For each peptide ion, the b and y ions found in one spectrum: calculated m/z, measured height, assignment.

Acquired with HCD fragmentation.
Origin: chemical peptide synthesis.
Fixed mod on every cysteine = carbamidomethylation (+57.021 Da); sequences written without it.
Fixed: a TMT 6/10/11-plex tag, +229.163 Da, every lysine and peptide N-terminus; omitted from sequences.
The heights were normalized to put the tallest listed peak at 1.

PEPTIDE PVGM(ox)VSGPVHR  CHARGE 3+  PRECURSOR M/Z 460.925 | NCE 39
x=156.593 y=0.020 "y(2)²⁺"
x=175.119 y=0.410 "y(1)"
x=254.653 y=0.140 "y(4)²⁺"
x=283.164 y=0.080 "y(5)²⁺"
x=312.178 y=0.140 "y(2)"
x=326.680 y=0.030 "y(6)²⁺"
x=411.246 y=0.100 "y(3)"
x=426.291 y=0.130 "b(2)"
x=478.243 y=0.040 "y(9)²⁺"
x=483.313 y=1.000 "b(3)"
x=508.299 y=0.210 "y(4)"
x=565.320 y=0.430 "y(5)"
x=630.348 y=0.400 "b(4)"
x=652.353 y=0.500 "y(6)"
x=729.417 y=0.030 "b(5)"
x=751.421 y=0.090 "y(7)"
x=873.470 y=0.020 "b(7)"

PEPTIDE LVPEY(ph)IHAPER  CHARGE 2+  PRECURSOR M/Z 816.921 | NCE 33
x=175.119 y=0.200 "y(1)"
x=343.254 y=0.650 "b(1)"
x=401.214 y=0.330 "y(3)"
x=442.323 y=1.000 "b(2)"
x=472.251 y=0.140 "y(4)"
x=581.299 y=0.070 "b(7)²⁺"
x=596.263 y=0.050 "y(9)²⁺"
x=609.310 y=0.070 "y(5)"
x=616.818 y=0.070 "b(8)²⁺"
x=645.798 y=0.020 "y(10)²⁺"
x=668.418 y=0.040 "b(4)"
x=722.394 y=0.030 "y(6)"
x=729.865 y=0.020 "b(10)²⁺"
x=911.448 y=0.030 "b(5)"
x=965.424 y=0.060 "y(7)"
x=1024.532 y=0.050 "b(6)"
x=1161.591 y=0.080 "b(7)"
x=1191.519 y=0.760 "y(9)"
x=1232.628 y=0.090 "b(8)"
x=1290.588 y=0.220 "y(10)"
x=1458.723 y=0.050 "b(10)"

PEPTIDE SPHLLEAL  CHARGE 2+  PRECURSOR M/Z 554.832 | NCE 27
x=132.102 y=0.030 "y(1)"
x=203.139 y=0.030 "y(2)"
x=317.202 y=0.010 "b(1)"
x=332.182 y=0.030 "y(3)"
x=332.703 y=0.430 "b(4)²⁺"
x=389.245 y=0.290 "b(5)²⁺"
x=445.266 y=0.030 "y(4)"
x=453.766 y=1.000 "b(6)²⁺"
x=489.285 y=0.720 "b(7)²⁺"
x=551.314 y=0.150 "b(3)"
x=558.350 y=0.010 "y(5)"
x=664.398 y=0.110 "b(4)"
x=777.482 y=0.070 "b(5)"
x=906.525 y=0.010 "b(6)"

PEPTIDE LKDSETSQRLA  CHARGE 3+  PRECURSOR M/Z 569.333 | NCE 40
x=203.139 y=0.060 "y(2)"
x=343.254 y=0.140 "b(1)"
x=350.760 y=0.110 "b(2)²⁺"
x=359.240 y=0.020 "y(3)"
x=408.273 y=1.000 "b(3)²⁺"
x=451.789 y=0.110 "b(4)²⁺"
x=487.299 y=0.070 "y(4)"
x=516.310 y=0.370 "b(5)²⁺"
x=566.834 y=0.280 "b(6)²⁺"
x=574.331 y=0.110 "y(5)"
x=610.350 y=0.200 "b(7)²⁺"
x=674.380 y=0.270 "b(8)²⁺"
x=675.378 y=0.310 "y(6)"
x=682.373 y=0.180 "y(10)²⁺"
x=804.421 y=0.090 "y(7)"
x=891.453 y=0.480 "y(8)"
x=1006.480 y=0.070 "y(9)"

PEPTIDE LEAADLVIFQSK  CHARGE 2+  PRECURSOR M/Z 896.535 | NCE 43
x=343.254 y=0.520 "b(1)"
x=376.276 y=0.320 "y(1)"
x=463.308 y=0.350 "y(2)"
x=472.297 y=0.590 "b(2)"
x=543.334 y=0.250 "b(3)"
x=591.366 y=0.140 "y(3)"
x=614.371 y=0.140 "b(4)"
x=729.398 y=1.000 "b(5)"
x=738.435 y=0.200 "y(4)"
x=842.482 y=0.430 "b(6)"
x=851.519 y=0.120 "y(5)"
x=941.551 y=0.280 "b(7)"
x=950.587 y=0.040 "y(6)"
x=1054.635 y=0.080 "b(8)"
x=1063.671 y=0.030 "y(7)"
x=1178.698 y=0.010 "y(8)"
x=1201.703 y=0.010 "b(9)"